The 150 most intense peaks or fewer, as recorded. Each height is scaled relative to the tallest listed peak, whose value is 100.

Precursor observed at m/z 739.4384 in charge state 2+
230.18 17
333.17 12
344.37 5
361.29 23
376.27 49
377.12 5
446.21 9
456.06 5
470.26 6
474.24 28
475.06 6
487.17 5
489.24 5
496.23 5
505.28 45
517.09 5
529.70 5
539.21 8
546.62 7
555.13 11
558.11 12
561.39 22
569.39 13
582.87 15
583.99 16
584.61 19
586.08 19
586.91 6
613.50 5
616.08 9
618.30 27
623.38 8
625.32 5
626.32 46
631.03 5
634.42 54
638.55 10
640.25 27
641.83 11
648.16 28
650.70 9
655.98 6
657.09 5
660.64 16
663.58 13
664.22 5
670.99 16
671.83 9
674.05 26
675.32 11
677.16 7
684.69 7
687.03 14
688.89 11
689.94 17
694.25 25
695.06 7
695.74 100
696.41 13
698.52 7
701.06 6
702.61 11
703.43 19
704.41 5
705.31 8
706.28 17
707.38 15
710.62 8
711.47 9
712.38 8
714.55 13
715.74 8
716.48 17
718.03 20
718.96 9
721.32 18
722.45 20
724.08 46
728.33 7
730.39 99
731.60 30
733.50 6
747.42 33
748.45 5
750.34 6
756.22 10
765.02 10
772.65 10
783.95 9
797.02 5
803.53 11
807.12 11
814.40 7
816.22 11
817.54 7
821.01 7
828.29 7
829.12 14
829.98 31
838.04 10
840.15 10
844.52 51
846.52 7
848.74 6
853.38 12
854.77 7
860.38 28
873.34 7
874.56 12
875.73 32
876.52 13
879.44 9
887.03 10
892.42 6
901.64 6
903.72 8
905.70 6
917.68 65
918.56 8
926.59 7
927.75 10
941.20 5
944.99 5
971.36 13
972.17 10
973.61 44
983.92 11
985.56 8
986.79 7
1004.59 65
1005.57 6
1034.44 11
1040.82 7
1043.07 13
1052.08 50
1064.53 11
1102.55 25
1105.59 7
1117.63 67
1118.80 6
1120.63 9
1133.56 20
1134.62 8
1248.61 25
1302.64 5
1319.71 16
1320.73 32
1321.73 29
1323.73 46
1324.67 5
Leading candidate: [TMT6plex]-MLSGLIEEK[TMT6plex]
Match probability: 99%
Theoretical neutral mass: 1476.8627 Da
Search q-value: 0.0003
Protein's organism: Homo sapiens
Neutral mass: 1476.862 Da
Labelled peaks: 376.27 y_1, 505.28 y_2, 634.42 y_3, 747.42 y_4, 860.38 y_5, 917.68 y_6, 1004.59 y_7, 1117.63 y_8, 361.29 b_1, 474.24 b_2, 561.39 b_3, 618.30 b_4, 844.52 b_6, 973.61 b_7, 1102.55 b_8, 333.17 a_1, 446.21 a_2, 730.39 precursor-H2O²⁺, 377.12 y_1+i, 475.06 b_2+i, 748.45 y_4+i, 918.56 y_6+i, 1005.57 y_7+i, 1118.80 y_8+i

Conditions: The sample originates from Homo sapiens. Enzyme used for proteolysis: trypsin. Acquired on Orbitrap Fusion Lumos with CID. Low-resolution MS/MS; allow 0.5 m/z on fragment masses.